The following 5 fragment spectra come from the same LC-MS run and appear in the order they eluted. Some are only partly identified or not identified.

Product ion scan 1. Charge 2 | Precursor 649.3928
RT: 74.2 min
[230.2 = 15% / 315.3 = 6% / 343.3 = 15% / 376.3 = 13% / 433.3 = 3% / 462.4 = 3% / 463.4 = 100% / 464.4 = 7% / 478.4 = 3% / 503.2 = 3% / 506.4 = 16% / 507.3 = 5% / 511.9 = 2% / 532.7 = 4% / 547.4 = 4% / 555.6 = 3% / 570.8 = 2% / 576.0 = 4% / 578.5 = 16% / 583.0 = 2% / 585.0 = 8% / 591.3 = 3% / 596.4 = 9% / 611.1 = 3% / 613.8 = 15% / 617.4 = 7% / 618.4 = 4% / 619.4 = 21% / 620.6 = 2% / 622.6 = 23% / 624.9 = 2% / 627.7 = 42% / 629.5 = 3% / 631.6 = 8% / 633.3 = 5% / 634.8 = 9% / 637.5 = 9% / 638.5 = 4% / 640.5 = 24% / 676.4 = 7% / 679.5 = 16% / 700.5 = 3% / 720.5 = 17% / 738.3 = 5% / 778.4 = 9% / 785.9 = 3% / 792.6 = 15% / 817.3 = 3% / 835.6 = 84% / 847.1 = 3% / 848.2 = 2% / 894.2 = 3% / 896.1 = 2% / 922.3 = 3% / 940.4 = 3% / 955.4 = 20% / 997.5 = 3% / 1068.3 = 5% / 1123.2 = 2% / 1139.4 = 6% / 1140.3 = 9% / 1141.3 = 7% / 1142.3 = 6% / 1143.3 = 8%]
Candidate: (tmt)-LYLTN(deam)SK(tmt)
ID confidence: 0.99
PTMs: a TMT 6/10/11-plex tag on the N-terminus, deamidation on N5 and a TMT 6/10/11-plex tag on K7 | Molecular formula: C54[13C]8H102N10[15N]2O17 | Explained intensity: 53% | Backbone bonds with an ion: 6 of 6 | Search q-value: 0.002 | Measured neutral mass: 1296.771 Da
Identified fragments:
[230.2 = 15% = unknown / 315.3 = 6% = a1 / 343.3 = 15% = b1 / 376.3 = 13% = y1 / 433.3 = 3% = unknown / 462.4 = 3% = unknown / 463.4 = 100% = y2 / 464.4 = 7% = y2+i / 478.4 = 3% = unknown / 503.2 = 3% = unknown / 506.4 = 16% = b2 / 507.3 = 5% = b2+i / 511.9 = 2% = unknown / 532.7 = 4% = unknown / 547.4 = 4% = unknown / 555.6 = 3% = unknown / 570.8 = 2% = unknown / 576.0 = 4% = unknown / 578.5 = 16% = y3 / 583.0 = 2% = unknown / 585.0 = 8% = unknown / 591.3 = 3% = unknown / 596.4 = 9% = unknown / 611.1 = 3% = unknown / 613.8 = 15% = unknown / 617.4 = 7% = unknown / 618.4 = 4% = unknown / 619.4 = 21% = b3 / 620.6 = 2% = b3+i / 622.6 = 23% = unknown / 624.9 = 2% = unknown / 627.7 = 42% = unknown / 629.5 = 3% = unknown / 631.6 = 8% = unknown / 633.3 = 5% = unknown / 634.8 = 9% = unknown / 637.5 = 9% = unknown / 638.5 = 4% = unknown / 640.5 = 24% = precursor-18^2 / 676.4 = 7% = unknown / 679.5 = 16% = y4 / 700.5 = 3% = unknown / 720.5 = 17% = b4 / 738.3 = 5% = unknown / 778.4 = 9% = unknown / 785.9 = 3% = unknown / 792.6 = 15% = y5 / 817.3 = 3% = unknown / 835.6 = 84% = b5 / 847.1 = 3% = unknown / 848.2 = 2% = unknown / 894.2 = 3% = unknown / 896.1 = 2% = unknown / 922.3 = 3% = unknown / 940.4 = 3% = unknown / 955.4 = 20% = unknown / 997.5 = 3% = unknown / 1068.3 = 5% = unknown / 1123.2 = 2% = unknown / 1139.4 = 6% = unknown / 1140.3 = 9% = unknown / 1141.3 = 7% = unknown / 1142.3 = 6% = unknown / 1143.3 = 8% = unknown]

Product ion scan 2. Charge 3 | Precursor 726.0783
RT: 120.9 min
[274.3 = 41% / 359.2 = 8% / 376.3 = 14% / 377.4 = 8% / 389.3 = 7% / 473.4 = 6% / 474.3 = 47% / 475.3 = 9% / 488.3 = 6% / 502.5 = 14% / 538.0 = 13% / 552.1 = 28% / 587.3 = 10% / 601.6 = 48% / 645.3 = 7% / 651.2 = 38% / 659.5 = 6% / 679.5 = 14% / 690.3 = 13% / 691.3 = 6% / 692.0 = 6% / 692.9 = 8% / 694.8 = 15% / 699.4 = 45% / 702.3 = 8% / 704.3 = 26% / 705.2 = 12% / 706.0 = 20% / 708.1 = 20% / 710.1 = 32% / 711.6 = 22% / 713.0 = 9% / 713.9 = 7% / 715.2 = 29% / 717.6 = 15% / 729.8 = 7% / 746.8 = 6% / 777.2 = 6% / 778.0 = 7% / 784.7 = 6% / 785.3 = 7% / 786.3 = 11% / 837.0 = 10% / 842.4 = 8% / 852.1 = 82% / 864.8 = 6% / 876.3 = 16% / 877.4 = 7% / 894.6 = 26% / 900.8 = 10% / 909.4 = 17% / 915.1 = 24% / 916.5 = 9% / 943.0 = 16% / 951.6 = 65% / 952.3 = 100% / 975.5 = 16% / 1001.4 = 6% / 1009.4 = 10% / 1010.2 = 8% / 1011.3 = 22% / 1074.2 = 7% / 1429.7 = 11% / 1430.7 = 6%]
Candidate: (tmt)-EN(deam)K(tmt)TAVVVGTITDDVR
ID confidence: 0.98
PTMs: a TMT 6/10/11-plex tag on the N-terminus, deamidation on N2 and a TMT 6/10/11-plex tag on K3 | Molecular formula: C88[13C]8H164N22[15N]2O32 | Explained intensity: 53% | Backbone bonds with an ion: 12 of 15 | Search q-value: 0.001 | Measured neutral mass: 2175.213 Da
Identified fragments:
[274.3 = 41% = y2 / 359.2 = 8% = b1 / 376.3 = 14% = unknown / 377.4 = 8% = unknown / 389.3 = 7% = y3 / 473.4 = 6% = unknown / 474.3 = 47% = b2 / 475.3 = 9% = b2+i / 488.3 = 6% = y9^2 / 502.5 = 14% = b5^2 / 538.0 = 13% = y10^2 / 552.1 = 28% = b6^2 / 587.3 = 10% = y11^2 or y5-18 / 601.6 = 48% = b7^2 / 645.3 = 7% = unknown / 651.2 = 38% = b8^2 / 659.5 = 6% = unknown / 679.5 = 14% = b9^2 / 690.3 = 13% = unknown / 691.3 = 6% = unknown / 692.0 = 6% = unknown / 692.9 = 8% = unknown / 694.8 = 15% = unknown / 699.4 = 45% = unknown / 702.3 = 8% = unknown / 704.3 = 26% = unknown / 705.2 = 12% = unknown / 706.0 = 20% = unknown / 708.1 = 20% = unknown / 710.1 = 32% = unknown / 711.6 = 22% = unknown / 713.0 = 9% = unknown / 713.9 = 7% = unknown / 715.2 = 29% = unknown / 717.6 = 15% = unknown / 729.8 = 7% = b10^2 / 746.8 = 6% = unknown / 777.2 = 6% = unknown / 778.0 = 7% = unknown / 784.7 = 6% = unknown / 785.3 = 7% = unknown / 786.3 = 11% = b11^2 / 837.0 = 10% = b12^2 / 842.4 = 8% = unknown / 852.1 = 82% = y14^2 / 864.8 = 6% = unknown / 876.3 = 16% = y8 / 877.4 = 7% = y8+i / 894.6 = 26% = b13^2 / 900.8 = 10% = y15-18^2 / 909.4 = 17% = y15^2 / 915.1 = 24% = unknown / 916.5 = 9% = unknown / 943.0 = 16% = b14-18^2 / 951.6 = 65% = unknown / 952.3 = 100% = b14^2 / 975.5 = 16% = y9 / 1001.4 = 6% = unknown / 1009.4 = 10% = unknown / 1010.2 = 8% = unknown / 1011.3 = 22% = unknown / 1074.2 = 7% = unknown / 1429.7 = 11% = unknown / 1430.7 = 6% = unknown]

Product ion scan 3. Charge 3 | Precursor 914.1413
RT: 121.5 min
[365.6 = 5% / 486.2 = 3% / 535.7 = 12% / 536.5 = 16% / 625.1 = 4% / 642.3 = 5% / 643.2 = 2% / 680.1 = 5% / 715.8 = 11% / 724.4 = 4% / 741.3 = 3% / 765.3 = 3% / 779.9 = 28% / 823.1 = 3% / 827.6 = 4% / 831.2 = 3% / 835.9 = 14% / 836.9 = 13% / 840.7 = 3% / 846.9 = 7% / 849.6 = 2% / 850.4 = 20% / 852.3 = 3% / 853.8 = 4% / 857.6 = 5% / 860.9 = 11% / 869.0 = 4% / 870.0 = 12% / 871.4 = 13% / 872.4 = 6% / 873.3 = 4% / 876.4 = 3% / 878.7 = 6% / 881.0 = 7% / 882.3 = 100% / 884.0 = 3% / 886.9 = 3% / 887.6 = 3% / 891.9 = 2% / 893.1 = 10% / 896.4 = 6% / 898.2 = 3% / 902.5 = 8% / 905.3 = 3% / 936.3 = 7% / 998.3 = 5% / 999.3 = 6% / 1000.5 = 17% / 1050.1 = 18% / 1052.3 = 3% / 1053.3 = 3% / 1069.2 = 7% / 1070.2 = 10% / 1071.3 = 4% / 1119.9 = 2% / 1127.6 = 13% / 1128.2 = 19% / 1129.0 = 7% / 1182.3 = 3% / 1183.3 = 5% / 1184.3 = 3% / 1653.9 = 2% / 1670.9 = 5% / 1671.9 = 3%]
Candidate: (tmt)-LRDDLLDC(cam)QAQLAEQVRPGQAN picked at isotope +1
ID confidence: 0.60
Close rivals: (tmt)-LRDDLLDC(cam)Q(deam)AQLAEQVRPGQAN (0.25); (tmt)-LRDDLLDC(cam)QAQ(deam)LAEQVRPGQAN (0.10)
Deamidation and a 13C precursor both add about 1 Da.
Measured neutral mass: 2739.402 Da (M+1 peak)
Identified fragments, assuming the first:
[365.6 = 5% = unknown / 486.2 = 3% = y5 / 535.7 = 12% = b7^2 or y10^2 / 536.5 = 16% = unknown / 625.1 = 4% = unknown / 642.3 = 5% = y6 / 643.2 = 2% = y6+i / 680.1 = 5% = b9^2 / 715.8 = 11% = b10^2 / 724.4 = 4% = y7-17 / 741.3 = 3% = y7 / 765.3 = 3% = unknown / 779.9 = 28% = b11^2 / 823.1 = 3% = unknown / 827.6 = 4% = unknown / 831.2 = 3% = unknown / 835.9 = 14% = b12^2 or y15^2 / 836.9 = 13% = unknown / 840.7 = 3% = unknown / 846.9 = 7% = unknown / 849.6 = 2% = unknown / 850.4 = 20% = unknown / 852.3 = 3% = unknown / 853.8 = 4% = unknown / 857.6 = 5% = unknown / 860.9 = 11% = unknown / 869.0 = 4% = unknown / 870.0 = 12% = b21^3 / 871.4 = 13% = b13^2 / 872.4 = 6% = unknown / 873.3 = 4% = unknown / 876.4 = 3% = unknown / 878.7 = 6% = unknown / 881.0 = 7% = unknown / 882.3 = 100% = unknown / 884.0 = 3% = unknown / 886.9 = 3% = unknown / 887.6 = 3% = unknown / 891.9 = 2% = unknown / 893.1 = 10% = y16^2 / 896.4 = 6% = unknown / 898.2 = 3% = unknown / 902.5 = 8% = unknown / 905.3 = 3% = unknown / 936.3 = 7% = unknown / 998.3 = 5% = unknown / 999.3 = 6% = unknown / 1000.5 = 17% = unknown / 1050.1 = 18% = unknown / 1052.3 = 3% = unknown / 1053.3 = 3% = unknown / 1069.2 = 7% = unknown / 1070.2 = 10% = unknown / 1071.3 = 4% = unknown / 1119.9 = 2% = unknown / 1127.6 = 13% = b17^2 / 1128.2 = 19% = unknown / 1129.0 = 7% = unknown / 1182.3 = 3% = unknown / 1183.3 = 5% = unknown / 1184.3 = 3% = unknown / 1653.9 = 2% = unknown / 1670.9 = 5% = b12 / 1671.9 = 3% = b12+i]

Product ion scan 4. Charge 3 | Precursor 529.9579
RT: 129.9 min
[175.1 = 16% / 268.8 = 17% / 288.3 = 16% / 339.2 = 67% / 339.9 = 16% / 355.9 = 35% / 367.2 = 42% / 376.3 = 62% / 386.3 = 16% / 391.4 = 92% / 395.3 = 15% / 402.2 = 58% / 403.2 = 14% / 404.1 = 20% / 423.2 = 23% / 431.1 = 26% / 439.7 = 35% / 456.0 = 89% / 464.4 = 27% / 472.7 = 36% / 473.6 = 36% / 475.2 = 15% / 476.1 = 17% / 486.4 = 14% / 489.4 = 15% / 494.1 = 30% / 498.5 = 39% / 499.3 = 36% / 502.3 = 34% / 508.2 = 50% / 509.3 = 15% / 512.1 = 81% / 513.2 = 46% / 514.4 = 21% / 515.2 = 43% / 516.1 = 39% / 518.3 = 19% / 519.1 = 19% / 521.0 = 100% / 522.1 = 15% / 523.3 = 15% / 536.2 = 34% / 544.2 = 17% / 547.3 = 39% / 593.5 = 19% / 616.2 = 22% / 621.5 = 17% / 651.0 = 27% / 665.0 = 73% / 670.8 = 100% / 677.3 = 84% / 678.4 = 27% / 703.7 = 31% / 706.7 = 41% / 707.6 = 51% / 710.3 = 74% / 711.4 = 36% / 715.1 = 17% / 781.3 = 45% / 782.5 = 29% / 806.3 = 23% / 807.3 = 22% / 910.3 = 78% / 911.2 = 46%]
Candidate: (tmt)-AVFYAEFQNIR picked at isotope +1
ID confidence: 0.99
PTMs: a TMT 6/10/11-plex tag on the N-terminus | Molecular formula: C72[13C]4H112N17[15N]O19 | Explained intensity: 45% | Backbone bonds with an ion: 7 of 10 | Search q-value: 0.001 | Measured neutral mass: 1586.852 Da (M+1 peak)
Identified fragments:
[175.1 = 16% = y1 / 268.8 = 17% = unknown / 288.3 = 16% = y2 / 339.2 = 67% = y5^2 / 339.9 = 16% = unknown / 355.9 = 35% = unknown / 367.2 = 42% = unknown / 376.3 = 62% = unknown / 386.3 = 16% = unknown / 391.4 = 92% = b5^2 / 395.3 = 15% = unknown / 402.2 = 58% = y3 / 403.2 = 14% = y3+i / 404.1 = 20% = y6^2 / 423.2 = 23% = unknown / 431.1 = 26% = unknown / 439.7 = 35% = y7^2 / 456.0 = 89% = b6^2 / 464.4 = 27% = unknown / 472.7 = 36% = unknown / 473.6 = 36% = unknown / 475.2 = 15% = unknown / 476.1 = 17% = unknown / 486.4 = 14% = unknown / 489.4 = 15% = unknown / 494.1 = 30% = unknown / 498.5 = 39% = unknown / 499.3 = 36% = unknown / 502.3 = 34% = unknown / 508.2 = 50% = unknown / 509.3 = 15% = unknown / 512.1 = 81% = unknown / 513.2 = 46% = unknown / 514.4 = 21% = unknown / 515.2 = 43% = unknown / 516.1 = 39% = unknown / 518.3 = 19% = unknown / 519.1 = 19% = a3 / 521.0 = 100% = y8^2 / 522.1 = 15% = unknown / 523.3 = 15% = unknown / 536.2 = 34% = unknown / 544.2 = 17% = unknown / 547.3 = 39% = b3 / 593.5 = 19% = b8^2 / 616.2 = 22% = unknown / 621.5 = 17% = unknown / 651.0 = 27% = unknown / 665.0 = 73% = unknown / 670.8 = 100% = unknown / 677.3 = 84% = y5 / 678.4 = 27% = y5+i / 703.7 = 31% = unknown / 706.7 = 41% = b10^2 / 707.6 = 51% = unknown / 710.3 = 74% = b4 / 711.4 = 36% = b4+i / 715.1 = 17% = unknown / 781.3 = 45% = b5 / 782.5 = 29% = b5+i / 806.3 = 23% = y6 / 807.3 = 22% = unknown / 910.3 = 78% = b6 / 911.2 = 46% = b6+i]

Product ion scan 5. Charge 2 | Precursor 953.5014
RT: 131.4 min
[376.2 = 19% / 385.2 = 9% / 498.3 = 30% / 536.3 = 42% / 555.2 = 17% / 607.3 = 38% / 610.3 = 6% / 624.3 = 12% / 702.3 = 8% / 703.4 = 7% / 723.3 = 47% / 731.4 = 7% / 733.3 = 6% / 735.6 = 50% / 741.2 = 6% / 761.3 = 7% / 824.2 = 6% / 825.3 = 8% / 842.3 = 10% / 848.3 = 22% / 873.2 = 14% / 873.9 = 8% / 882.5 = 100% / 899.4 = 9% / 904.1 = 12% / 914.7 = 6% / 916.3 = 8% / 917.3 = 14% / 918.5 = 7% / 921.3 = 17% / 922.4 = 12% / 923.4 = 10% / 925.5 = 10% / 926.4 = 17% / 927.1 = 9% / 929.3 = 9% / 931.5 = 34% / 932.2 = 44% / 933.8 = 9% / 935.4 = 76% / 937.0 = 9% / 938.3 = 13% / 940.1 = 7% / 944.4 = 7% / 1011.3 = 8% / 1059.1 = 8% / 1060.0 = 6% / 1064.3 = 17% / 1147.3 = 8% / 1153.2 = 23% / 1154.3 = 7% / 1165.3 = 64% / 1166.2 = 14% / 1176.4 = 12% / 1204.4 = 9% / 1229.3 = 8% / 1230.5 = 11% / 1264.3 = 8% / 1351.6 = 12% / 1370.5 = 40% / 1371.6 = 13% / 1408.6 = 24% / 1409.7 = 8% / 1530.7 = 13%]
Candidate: no peptide assigned
Measured neutral mass: 1904.988 Da

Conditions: Sample species: Homo sapiens. Enzyme: trypsin. Data were collected with CID fragmentation on Orbitrap Fusion. Fragment tolerance: 0.5 m/z.